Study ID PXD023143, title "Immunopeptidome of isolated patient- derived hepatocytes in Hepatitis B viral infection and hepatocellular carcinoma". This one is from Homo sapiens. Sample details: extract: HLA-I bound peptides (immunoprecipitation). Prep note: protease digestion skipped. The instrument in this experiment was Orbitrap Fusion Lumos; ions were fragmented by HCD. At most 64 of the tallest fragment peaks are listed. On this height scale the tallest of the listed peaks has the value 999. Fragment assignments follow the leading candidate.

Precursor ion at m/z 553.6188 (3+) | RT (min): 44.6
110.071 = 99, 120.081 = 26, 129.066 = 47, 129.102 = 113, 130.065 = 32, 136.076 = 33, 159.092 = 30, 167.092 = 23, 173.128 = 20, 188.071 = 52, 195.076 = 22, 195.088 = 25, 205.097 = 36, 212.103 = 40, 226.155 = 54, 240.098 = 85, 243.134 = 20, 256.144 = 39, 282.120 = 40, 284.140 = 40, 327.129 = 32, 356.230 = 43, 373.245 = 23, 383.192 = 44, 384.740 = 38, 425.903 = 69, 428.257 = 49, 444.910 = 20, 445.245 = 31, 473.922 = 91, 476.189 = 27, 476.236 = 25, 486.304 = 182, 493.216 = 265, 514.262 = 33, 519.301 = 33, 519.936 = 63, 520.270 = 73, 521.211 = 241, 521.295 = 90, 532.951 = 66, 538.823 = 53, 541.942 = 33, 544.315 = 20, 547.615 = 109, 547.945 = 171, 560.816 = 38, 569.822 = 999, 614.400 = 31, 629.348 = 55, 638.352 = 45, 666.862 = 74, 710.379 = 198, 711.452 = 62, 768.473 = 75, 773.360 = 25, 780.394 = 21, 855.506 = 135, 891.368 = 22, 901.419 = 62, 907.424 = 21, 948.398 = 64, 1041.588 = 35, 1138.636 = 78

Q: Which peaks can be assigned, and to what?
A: 110.071: immonium H, 159.092: immonium W, 167.092: int(GH-CO), 195.088: int(GH), 212.103: a2, 226.155: int(PK), 240.098: b2, 256.144: int(PW-CO), 282.120: int(SGH), 284.140: int(PW), 327.129: b3, 356.230: y6²⁺, 384.740: y7²⁺, 428.257: y8²⁺, 444.910: y12³⁺, 445.245: y12³⁺ iso1, 473.922: y13³⁺, 486.304: y4, 493.216: a5, 521.211: b5, 521.295: y9²⁺, 547.615: prec-H2O³⁺, 547.945: prec-NH3³⁺, 560.816: y10-H2O²⁺, 569.822: y10²⁺, 614.400: y5, 629.348: y11-H2O²⁺, 638.352: y11²⁺, 666.862: y12²⁺, 710.379: y13²⁺, 711.452: y6, 768.473: y7, 855.506: y8, 891.368: b8, 948.398: b9, 1041.588: y9, 1138.636: y10

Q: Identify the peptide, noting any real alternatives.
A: [Gln->pyro-Glu]-QQSGHPWSGPKPRLT
Reliability: 0.99